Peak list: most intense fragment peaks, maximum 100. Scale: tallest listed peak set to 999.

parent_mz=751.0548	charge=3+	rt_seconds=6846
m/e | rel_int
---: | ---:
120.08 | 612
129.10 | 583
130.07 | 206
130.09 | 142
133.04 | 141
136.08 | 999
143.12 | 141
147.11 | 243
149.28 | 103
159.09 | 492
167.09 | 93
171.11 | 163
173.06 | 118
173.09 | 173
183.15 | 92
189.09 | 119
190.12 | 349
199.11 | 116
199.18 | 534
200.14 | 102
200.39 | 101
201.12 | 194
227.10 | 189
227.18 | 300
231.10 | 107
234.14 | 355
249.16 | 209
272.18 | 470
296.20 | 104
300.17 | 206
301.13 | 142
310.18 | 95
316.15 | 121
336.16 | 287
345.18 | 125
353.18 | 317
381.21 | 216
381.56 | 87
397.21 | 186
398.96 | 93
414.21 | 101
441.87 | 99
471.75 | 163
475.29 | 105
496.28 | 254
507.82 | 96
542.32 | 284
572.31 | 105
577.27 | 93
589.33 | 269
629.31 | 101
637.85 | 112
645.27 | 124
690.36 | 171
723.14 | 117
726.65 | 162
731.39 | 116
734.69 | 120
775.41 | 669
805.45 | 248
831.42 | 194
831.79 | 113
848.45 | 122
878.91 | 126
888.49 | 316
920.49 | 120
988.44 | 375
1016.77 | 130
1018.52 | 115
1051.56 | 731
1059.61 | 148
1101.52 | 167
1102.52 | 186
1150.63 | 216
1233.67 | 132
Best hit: WIVSGSEDNLVYIWNLQSK
Posterior probability: 99%
Alternatives: none found
Modified residues: none | Chemical formula: C104H155N25O31 | Precursor mass error: +4.7 ppm | Backbone bonds with an ion: 10 of 18 | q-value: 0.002 | Source protein: WD repeat-containing protein 5 (LOC113494496, A0A7E5VKD8) | Protein's organism: Trichoplusia ni | Neutral mass: 2250.143 Da
Annotation:
  129.10 y1-18
  130.09 y1-17
  136.08 imm(Y)
  147.11 y1
  159.09 imm(W)
  173.09 y3-17^2+
  234.14 y2
  272.18 a2
  300.17 b2
  345.18 y3-17
  414.21 internal IWN
  475.29 y4
  589.33 y5
  775.41 y6
  888.49 y7
  988.44 b9
  1051.56 y8
  1101.52 b10
  1102.52 b10 iso1
  1150.63 y9

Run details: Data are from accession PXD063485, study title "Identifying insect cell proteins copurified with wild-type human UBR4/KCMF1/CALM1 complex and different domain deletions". Origin (species): Trichoplusia ni. Sample conditions: strain: High Five cells; material: purified recombinant human UBR4/KCMF1/CALM1 complex with copurified insect proteins; extract: HisTrap affinity and size-exclusion purification. The protease here was trypsin. The mass spectrometer used was Orbitrap Exploris 480, with HCD as the fragmentation method.